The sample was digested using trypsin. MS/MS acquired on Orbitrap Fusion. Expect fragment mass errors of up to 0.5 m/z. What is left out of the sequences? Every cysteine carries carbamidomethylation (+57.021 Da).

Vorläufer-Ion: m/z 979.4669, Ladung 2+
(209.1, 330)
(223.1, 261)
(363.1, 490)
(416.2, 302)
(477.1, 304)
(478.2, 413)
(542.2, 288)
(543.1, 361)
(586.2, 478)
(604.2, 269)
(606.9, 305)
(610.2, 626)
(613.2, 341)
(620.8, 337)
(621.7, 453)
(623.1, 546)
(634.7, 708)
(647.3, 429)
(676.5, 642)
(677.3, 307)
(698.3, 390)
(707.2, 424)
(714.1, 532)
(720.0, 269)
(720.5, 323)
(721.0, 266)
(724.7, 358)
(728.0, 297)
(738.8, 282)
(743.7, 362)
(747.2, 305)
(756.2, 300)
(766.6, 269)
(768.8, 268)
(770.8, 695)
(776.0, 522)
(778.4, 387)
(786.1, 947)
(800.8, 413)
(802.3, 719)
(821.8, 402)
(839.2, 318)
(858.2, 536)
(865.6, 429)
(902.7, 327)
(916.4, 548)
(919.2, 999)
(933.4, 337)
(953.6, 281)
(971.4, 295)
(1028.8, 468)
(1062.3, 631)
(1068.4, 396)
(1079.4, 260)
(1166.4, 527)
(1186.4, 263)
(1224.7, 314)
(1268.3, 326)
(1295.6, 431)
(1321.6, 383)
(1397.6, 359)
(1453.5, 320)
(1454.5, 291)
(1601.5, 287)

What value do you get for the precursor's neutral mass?
It comes to 1956.919 Da, via (m/z − 1.00728) × 2.

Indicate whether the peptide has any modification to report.
Negative.

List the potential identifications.
  KDNFGTESYNSEGLIQR: secure, 99%

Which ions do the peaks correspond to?
ion	m/z
y7	802.3
y8	916.4
y10	1166.4
y5	586.2
y11	1295.6
y14++	800.8
y13	1453.5
a4	477.1
y3	416.2
prec-NH3++	971.4
y13 isotope	1454.5
y9	1079.4